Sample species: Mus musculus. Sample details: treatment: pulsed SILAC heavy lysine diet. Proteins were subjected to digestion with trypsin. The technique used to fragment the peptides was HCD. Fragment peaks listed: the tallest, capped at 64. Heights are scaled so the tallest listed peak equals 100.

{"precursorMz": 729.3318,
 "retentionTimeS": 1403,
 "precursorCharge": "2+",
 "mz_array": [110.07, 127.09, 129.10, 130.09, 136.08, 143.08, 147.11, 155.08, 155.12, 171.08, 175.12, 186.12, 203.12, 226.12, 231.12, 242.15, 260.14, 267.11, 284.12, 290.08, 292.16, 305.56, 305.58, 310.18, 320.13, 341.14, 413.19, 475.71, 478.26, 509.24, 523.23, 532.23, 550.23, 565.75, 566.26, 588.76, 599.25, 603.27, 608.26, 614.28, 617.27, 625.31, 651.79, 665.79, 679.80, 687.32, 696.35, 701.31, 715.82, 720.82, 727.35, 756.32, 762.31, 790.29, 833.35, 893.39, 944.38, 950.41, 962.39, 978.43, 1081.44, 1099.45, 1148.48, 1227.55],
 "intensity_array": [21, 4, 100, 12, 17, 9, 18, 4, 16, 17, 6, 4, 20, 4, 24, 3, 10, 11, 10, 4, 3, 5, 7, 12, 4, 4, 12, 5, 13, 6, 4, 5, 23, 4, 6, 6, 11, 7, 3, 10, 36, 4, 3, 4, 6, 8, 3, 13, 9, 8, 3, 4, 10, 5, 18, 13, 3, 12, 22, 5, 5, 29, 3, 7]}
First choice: VMKHEAYGECYK (prob. 99%)
Modified residues: none | Calculated monoisotopic mass: 1456.6479 Da | Precursor mass error: +0.8 ppm | Intensity explained: 60% | Bonds covered: 10 of 11 | Source protein: Collagen alpha-2(VI) chain (Col6a2, Q02788) | Measured neutral mass: 1456.649 Da | Order taken from the database: G8-E9
Labelled peaks: [(147.11, "y1"), (310.18, "y2"), (413.19, "y3"), (599.25, "y5"), (762.31, "y6"), (833.35, "y7"), (962.39, "y8"), (1099.45, "y9"), (550.23, "y9^2"), (1227.55, "y10"), (614.28, "y10^2"), (679.80, "y11^2"), (625.31, "b5"), (696.35, "b6"), (1148.48, "b10"), (129.10, "y1-H2O"), (130.09, "y1-NH3"), (292.16, "y2-H2O"), (944.38, "y8-H2O"), (1081.44, "y9-H2O"), (478.26, "b4-H2O"), (203.12, "a2"), (720.82, "precursor-NH3^2"), (260.14, "MK internal"), (267.11, "HE internal"), (290.08, "GEC internal"), (110.07, "imm(H)"), (136.08, "imm(Y)")]